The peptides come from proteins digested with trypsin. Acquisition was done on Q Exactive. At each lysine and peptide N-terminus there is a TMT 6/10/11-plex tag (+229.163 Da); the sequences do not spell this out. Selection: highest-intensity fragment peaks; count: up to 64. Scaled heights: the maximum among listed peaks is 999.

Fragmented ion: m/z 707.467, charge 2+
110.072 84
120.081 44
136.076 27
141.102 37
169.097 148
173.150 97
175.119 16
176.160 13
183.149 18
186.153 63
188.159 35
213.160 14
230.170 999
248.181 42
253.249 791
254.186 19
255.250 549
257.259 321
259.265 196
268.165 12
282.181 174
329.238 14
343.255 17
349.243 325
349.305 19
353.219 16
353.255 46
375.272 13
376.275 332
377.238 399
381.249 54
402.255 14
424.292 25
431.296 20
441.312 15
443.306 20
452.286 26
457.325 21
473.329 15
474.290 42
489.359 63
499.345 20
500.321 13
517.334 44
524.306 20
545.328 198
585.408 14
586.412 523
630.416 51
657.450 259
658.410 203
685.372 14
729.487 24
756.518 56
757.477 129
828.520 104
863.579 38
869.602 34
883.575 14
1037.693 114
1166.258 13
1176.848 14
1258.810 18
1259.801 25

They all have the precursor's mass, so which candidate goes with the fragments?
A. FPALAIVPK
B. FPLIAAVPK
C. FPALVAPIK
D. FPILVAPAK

Answer: C

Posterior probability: 99%
Identified fragments: 230.17 is whole tag, 586.41 is y3, 377.24 is b1, 376.28 is y1, 349.24 is a1, 657.45 is y4, 658.41 is b4, 545.33 is b3, 282.18 is internal PAL, 169.10 is internal PA, 757.48 is b5, 1037.69 is y8, 828.52 is b6, 489.36 is y2, 756.52 is y5, 381.25 is internal PALV, 630.42 is a4, 120.08 is imm F, 517.33 is a3, 474.29 is b2, 141.10 is internal PA-CO, 869.60 is y6, 452.29 is internal PALVA, 729.49 is a5, 213.16 is internal LV, 268.17 is internal VAP